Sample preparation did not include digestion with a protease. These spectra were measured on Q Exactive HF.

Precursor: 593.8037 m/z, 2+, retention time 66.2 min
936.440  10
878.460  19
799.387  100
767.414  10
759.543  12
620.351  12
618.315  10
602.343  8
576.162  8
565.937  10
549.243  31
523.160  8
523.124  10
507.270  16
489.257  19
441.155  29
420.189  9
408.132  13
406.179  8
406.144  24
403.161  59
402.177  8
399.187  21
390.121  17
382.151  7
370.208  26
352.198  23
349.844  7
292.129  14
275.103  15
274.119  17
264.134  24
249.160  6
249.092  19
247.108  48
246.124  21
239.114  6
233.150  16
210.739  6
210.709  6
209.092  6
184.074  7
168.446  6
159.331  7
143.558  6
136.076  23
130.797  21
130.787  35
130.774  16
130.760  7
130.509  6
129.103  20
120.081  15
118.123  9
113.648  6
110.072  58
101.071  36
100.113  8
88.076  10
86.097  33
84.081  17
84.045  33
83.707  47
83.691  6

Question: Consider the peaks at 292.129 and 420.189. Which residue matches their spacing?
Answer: The residue mass of glutamine (Q) is 128.059, which matches the gap of 128.060.

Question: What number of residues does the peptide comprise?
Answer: The peptide has 9 residues.

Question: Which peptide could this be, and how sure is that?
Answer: QYQFLHHTL - 0.99

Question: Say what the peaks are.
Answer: 84.045: Q-NH3 immonium, 86.097: L/I immonium, 101.071: a1, 110.072: H immonium, 120.081: F immonium, 136.076: Y immonium, 233.150: y2, 239.114: internal HT, 264.134: a2, 274.119: b2-H2O, 275.103: b2-NH3, 292.129: b2, 352.198: y3-H2O, 370.208: y3, 402.177: b3-H2O, 403.161: b3-NH3, 420.189: b3, 489.257: y4-H2O, 507.270: y4, 549.243: b4-H2O, 602.343: y5-H2O, 620.351: y5, 767.414: y6, 799.387: b6-H2O, 878.460: y7-NH3, 936.440: b7-H2O

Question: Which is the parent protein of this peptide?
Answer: Tyrosine-protein phosphatase non-receptor type 7 (PTPN7, P35236), residues 339 to 347.

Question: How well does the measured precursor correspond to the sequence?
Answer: m/z (calc) = 593.8038; error = -0.2 ppm.